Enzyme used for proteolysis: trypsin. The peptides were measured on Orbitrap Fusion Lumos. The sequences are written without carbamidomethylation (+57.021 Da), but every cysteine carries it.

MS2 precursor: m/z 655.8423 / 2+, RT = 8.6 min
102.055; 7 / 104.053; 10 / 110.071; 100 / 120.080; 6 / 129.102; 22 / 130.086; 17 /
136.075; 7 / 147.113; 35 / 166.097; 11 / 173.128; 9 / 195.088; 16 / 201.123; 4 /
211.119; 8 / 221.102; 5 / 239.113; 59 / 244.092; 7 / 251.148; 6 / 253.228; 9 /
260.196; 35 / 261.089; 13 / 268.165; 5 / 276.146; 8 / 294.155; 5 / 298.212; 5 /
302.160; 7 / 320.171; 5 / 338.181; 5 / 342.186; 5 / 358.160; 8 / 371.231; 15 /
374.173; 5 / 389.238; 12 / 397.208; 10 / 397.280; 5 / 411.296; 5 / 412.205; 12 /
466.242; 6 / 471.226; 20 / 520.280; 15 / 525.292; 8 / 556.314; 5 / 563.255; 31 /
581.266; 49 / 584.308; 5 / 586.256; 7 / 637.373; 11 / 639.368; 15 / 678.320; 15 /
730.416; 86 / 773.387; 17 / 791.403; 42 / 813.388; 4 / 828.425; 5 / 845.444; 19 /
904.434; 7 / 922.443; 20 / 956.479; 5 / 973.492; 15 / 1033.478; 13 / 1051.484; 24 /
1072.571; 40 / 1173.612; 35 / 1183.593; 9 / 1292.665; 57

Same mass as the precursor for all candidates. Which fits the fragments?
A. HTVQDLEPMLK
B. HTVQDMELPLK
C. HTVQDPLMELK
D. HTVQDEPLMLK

C
Matches (b and y ions) = 13 for A, 12 for B, 17 for C and 12 for D.

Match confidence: confident
Ion assignments: 102.055 is imm(E) | 104.053 is imm(M) | 110.071 is imm(H) | 129.102 is y1-H2O+ | 130.086 is y1-NH3+ | 147.113 is y1+ | 173.128 is int(TV-CO) | 201.123 is int(TV) | 211.119 is a2+ | 221.102 is b2-H2O+ | 239.113 is b2+ | 244.092 is int(QD) | 260.196 is y2+ | 261.089 is int(ME) | 320.171 is b3-H2O+ | 338.181 is b3+ | 342.186 is int(PLM) | 371.231 is y3-H2O+ | 374.173 is int(LME) | 389.238 is y3+ | 466.242 is b4+ | 471.226 is int(PLME) | 520.280 is y4+ | 563.255 is b5-H2O+ | 581.266 is b5+ | 584.308 is int(PLMEL) | 678.320 is b6+ | 730.416 is y6+ | 773.387 is b7-H2O+ | 791.403 is b7+ | 845.444 is y7+ | 904.434 is b8-H2O+ | 922.443 is b8+ | 956.479 is y8-NH3+ | 973.492 is y8+ | 1033.478 is b9-H2O+ | 1051.484 is b9+ | 1072.571 is y9+ | 1173.612 is y10+